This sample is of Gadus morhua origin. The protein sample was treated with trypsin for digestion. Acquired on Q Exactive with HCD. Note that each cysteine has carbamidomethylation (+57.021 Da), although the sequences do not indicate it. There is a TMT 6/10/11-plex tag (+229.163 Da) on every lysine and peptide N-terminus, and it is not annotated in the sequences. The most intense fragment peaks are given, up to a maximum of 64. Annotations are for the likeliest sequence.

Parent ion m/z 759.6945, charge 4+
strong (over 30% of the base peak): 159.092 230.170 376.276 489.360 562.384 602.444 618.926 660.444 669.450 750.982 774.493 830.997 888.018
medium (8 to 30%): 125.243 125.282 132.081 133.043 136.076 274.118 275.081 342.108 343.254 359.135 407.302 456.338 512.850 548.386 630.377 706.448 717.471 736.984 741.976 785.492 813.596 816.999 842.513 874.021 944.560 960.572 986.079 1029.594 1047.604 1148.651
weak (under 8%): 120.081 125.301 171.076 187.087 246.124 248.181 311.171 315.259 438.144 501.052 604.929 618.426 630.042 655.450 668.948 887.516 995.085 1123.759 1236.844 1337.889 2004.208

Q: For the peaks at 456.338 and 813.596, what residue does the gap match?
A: A difference of 357.258 is observed; it matches lysine (K) with a TMT 6/10/11-plex tag, residue mass 357.258.

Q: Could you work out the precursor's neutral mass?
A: 3034.749 Da, the result of (m/z minus 1.00728) times 4.

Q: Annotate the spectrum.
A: 376.276 = y1 +K | 489.360 = y2 +L | 602.444 = y3 +L | 717.471 = y4 +D | 774.493 = y5 +G | 960.572 = y6 +W | 1047.604 = y7 +S | 1148.651 = y8 +T | 343.254 = b1 +L | 456.338 = b2 +L | 813.596 = b3 +K | 407.302 = b3++ | 512.850 = b6++ +PGG | 1123.759 = b7 +V | 562.384 = b7++ | 1236.844 = b8 +L | 618.926 = b8++ | 1337.889 = b9 +T | 669.450 = b9++ | 750.982 = b10++ +Y | 830.997 = b11++ +C | 888.018 = b12++ +N | 944.560 = b13++ +L | 995.085 = b14++ +T | 1029.594 = y7-H2O | 660.444 = b9-H2O++ | 741.976 = b10-H2O++ | 986.079 = b14-H2O++ | 315.259 = a1 | 246.124 = int SW-CO | 274.118 = int SW | 275.081 = int CN | 311.171 = int PGGV | 359.135 = int WGD | 438.144 = int YCN | 133.043 = immonium C(cam) | 136.076 = immonium Y | 159.092 = immonium W | 230.170 = intact tag

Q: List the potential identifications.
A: LLKPGGVLTYCNLTSWGDLLK, 99%

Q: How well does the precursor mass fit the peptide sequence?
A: The calculated m/z is 759.6947, so the error is -0.3 ppm.

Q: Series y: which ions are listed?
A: y1, y2, y3, y4, y5, y6, y7 and y8.